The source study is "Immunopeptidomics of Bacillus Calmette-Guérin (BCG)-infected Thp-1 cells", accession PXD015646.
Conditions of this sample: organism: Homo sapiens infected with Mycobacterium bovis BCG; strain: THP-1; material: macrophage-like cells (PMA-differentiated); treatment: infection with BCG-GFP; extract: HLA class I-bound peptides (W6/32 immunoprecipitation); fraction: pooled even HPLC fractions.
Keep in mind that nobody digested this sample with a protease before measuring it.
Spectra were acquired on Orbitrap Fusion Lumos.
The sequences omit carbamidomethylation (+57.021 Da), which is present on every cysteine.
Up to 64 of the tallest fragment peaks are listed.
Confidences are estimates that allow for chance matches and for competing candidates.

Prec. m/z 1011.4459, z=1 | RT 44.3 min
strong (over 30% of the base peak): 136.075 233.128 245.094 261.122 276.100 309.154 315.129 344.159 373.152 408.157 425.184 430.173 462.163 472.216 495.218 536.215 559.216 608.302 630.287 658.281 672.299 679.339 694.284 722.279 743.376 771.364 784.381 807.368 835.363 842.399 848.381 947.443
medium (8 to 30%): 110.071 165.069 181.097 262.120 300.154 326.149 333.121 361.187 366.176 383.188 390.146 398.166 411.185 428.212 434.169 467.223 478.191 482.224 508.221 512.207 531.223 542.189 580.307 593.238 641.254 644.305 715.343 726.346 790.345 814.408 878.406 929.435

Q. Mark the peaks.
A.
m/z 848.381: y(8)
m/z 261.122: b(2)
m/z 408.157: b(3)
m/z 536.215: b(4)
m/z 593.238: b(5)
m/z 722.279: b(6)
m/z 835.363: b(7)
m/z 784.381: y(8)-CH4SO
m/z 344.159: b(3)-CH4SO
m/z 472.216: b(4)-CH4SO
m/z 658.281: b(6)-CH4SO
m/z 771.364: b(7)-CH4SO
m/z 842.399: b(8)-CH4SO
m/z 233.128: a(2)
m/z 508.221: a(4)
m/z 694.284: a(6)
m/z 807.368: a(7)
m/z 947.443: precursor-CH4SO
m/z 136.075: imm(Y)

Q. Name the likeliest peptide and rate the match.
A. YPM[Oxidation]QGELAS - confident

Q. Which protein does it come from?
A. CXXC-type zinc finger protein 5 (CXXC5, Q7LFL8, Homo sapiens), residues 243 to 251.

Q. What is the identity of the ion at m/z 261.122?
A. The peak at m/z 261.122 comes from b(2), that is, the first 2 residues (YP), charge 1+.

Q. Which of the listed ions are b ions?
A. b2, b3, b4, b5, b6 and b7.

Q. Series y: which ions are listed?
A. y8.